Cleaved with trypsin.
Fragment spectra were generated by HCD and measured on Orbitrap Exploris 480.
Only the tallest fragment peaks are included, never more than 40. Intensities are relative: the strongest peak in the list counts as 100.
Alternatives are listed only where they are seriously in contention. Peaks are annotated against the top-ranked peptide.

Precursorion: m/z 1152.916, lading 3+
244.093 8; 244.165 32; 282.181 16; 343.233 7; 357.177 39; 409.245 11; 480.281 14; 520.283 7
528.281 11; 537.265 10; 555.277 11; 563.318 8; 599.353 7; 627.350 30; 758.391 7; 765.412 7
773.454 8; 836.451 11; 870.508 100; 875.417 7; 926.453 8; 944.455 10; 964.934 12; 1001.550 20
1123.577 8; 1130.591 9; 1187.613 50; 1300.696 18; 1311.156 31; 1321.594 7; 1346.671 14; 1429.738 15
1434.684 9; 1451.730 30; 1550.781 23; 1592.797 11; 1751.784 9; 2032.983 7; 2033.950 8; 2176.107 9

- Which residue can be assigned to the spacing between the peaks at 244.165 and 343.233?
  That is a gap of 99.068, so it matches valine (V) (residue mass 99.068).

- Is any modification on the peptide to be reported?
  Nope.

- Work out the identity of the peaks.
  m/z 244.165: y2 +PK
m/z 343.233: y3 +V
m/z 563.318: y5 +GY
m/z 773.454: y7 +PL
m/z 870.508: y8 +P
m/z 1001.550: y9 +M
m/z 1130.591: y10 +E
m/z 1187.613: y11 +G
m/z 1300.696: y12 +I
m/z 1429.738: y13 +E
m/z 1592.797: y14 +Y
m/z 1123.577: y20(2+)
m/z 1311.156: y23(2+) +PYD
m/z 1346.671: y24(2+) +A
m/z 1451.730: y26(2+) +PI
m/z 1550.781: y28(2+) +PT
m/z 357.177: b3 +LDQ
m/z 555.277: b5 +PT
m/z 765.412: b7 +PI
m/z 836.451: b8 +A
m/z 537.265: b5-H2O
m/z 244.093: int DQ
m/z 282.181: int PIA
m/z 409.245: int PTPI
m/z 480.281: int PTPIA
m/z 528.281: int PPLGY
m/z 627.350: int PPLGYV

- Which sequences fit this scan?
  LDQPTPIAPYDAPEKDLYEIGEMPPLGYVPK
P(correct): 99%
Alternative assignments: nothing close